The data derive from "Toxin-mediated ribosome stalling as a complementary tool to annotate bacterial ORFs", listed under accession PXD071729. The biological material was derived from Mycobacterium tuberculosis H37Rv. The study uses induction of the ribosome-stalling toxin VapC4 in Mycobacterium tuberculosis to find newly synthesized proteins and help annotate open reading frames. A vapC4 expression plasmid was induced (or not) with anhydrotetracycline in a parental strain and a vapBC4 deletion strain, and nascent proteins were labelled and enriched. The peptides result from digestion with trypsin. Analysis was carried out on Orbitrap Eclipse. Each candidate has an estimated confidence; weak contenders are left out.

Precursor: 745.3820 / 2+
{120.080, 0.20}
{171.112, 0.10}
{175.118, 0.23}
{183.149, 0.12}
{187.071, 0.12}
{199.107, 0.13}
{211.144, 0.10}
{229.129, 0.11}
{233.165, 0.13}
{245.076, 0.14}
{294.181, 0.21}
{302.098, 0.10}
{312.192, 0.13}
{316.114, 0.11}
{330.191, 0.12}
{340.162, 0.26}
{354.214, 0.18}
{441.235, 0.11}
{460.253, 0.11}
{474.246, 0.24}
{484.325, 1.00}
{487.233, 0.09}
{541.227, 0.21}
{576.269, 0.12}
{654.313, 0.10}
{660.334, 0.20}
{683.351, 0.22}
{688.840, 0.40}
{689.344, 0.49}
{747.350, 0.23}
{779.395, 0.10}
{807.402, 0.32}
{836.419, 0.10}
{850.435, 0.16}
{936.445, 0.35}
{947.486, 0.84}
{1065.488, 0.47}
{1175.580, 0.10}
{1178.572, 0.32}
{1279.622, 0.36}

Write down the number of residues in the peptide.
Its length is 13 residues.

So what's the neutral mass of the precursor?
Multiplying (m/z − 1.00728) by 2 gives a neutral mass of 1488.749 Da.

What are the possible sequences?
1) IPTLEEFAEAVDR (confident)

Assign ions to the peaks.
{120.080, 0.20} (immonium F)
{171.112, 0.10} (AV internal)
{175.118, 0.23} (y1)
{183.149, 0.12} (a2)
{187.071, 0.12} (?)
{199.107, 0.13} (PT internal)
{211.144, 0.10} (b2)
{229.129, 0.11} (?)
{233.165, 0.13} (?)
{245.076, 0.14} (?)
{294.181, 0.21} (b3-H2O)
{302.098, 0.10} (?)
{312.192, 0.13} (b3)
{316.114, 0.11} (?)
{330.191, 0.12} (?)
{340.162, 0.26} (?)
{354.214, 0.18} (?)
{441.235, 0.11} (PTLE internal)
{460.253, 0.11} (y4)
{474.246, 0.24} (?)
{484.325, 1.00} (?)
{487.233, 0.09} (?)
{541.227, 0.21} (?)
{576.269, 0.12} (?)
{654.313, 0.10} (?)
{660.334, 0.20} (y6)
{683.351, 0.22} (?)
{688.840, 0.40} (y12^2+)
{689.344, 0.49} (y12^2+ 13C)
{747.350, 0.23} (?)
{779.395, 0.10} (?)
{807.402, 0.32} (y7)
{836.419, 0.10} (?)
{850.435, 0.16} (?)
{936.445, 0.35} (y8)
{947.486, 0.84} (?)
{1065.488, 0.47} (y9)
{1175.580, 0.10} (?)
{1178.572, 0.32} (y10)
{1279.622, 0.36} (y11)
Probably co-isolated: FIGEEIFPGGQLPAQEDIFK (3+), giving 576.27: b5; 779.40: y6; 836.42: b7; 850.44: y7; 947.49: y8; 1175.58: b11